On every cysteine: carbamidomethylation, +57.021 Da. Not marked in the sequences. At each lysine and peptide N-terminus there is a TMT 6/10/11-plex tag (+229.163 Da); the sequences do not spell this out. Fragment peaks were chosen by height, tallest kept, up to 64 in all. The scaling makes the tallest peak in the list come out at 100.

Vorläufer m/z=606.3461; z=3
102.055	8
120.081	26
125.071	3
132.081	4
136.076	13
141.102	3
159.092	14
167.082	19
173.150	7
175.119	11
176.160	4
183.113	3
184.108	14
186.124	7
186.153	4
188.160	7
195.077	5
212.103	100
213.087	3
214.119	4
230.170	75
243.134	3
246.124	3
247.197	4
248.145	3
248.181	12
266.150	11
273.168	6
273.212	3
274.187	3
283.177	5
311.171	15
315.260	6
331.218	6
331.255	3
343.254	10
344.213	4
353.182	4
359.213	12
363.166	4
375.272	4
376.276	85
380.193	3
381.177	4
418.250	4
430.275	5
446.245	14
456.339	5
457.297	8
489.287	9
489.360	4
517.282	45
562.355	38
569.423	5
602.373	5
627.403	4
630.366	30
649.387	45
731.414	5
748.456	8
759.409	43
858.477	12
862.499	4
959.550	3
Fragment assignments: y1 = 376.28, y2 = 562.36, y3 = 649.39, y4 = 748.46, y5 = 862.50, y6 = 959.55, b1 = 359.21, b2 = 446.25, b3 = 517.28, b4 = 630.37, b5 = 759.41, b6 = 858.48, y2-NH3(2+) = 273.17, a1 = 331.22, a2 = 418.25, a3 = 489.29, a4 = 602.37, a5 = 731.41, internal-PN-CO = 184.11, internal-NV-CO = 186.12, internal-PN = 212.10, internal-NV = 214.12, internal-IE = 243.13, internal-VPN = 311.17, immonium E = 102.06, immonium W = 159.09, cleaved tag = 230.17
Candidate: ESAIEVPNVSWK (prob. 0.99)
Modifications: only the fixed ones
Theoretical neutral mass: 1816.0136 Da
Matched intensity: 73%
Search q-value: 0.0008
From protein: Cell division cycle protein 48 (EMIHUDRAFT_421356, R1F027)
Location: 550-561
Species: Emiliania huxleyi
Order not shown by the fragments: none

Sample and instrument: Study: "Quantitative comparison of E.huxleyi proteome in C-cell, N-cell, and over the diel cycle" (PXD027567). The sample comes from Emiliania huxleyi. Digestion of the proteins employed trypsin. Fragment spectra were generated by HCD and measured on Q Exactive HF.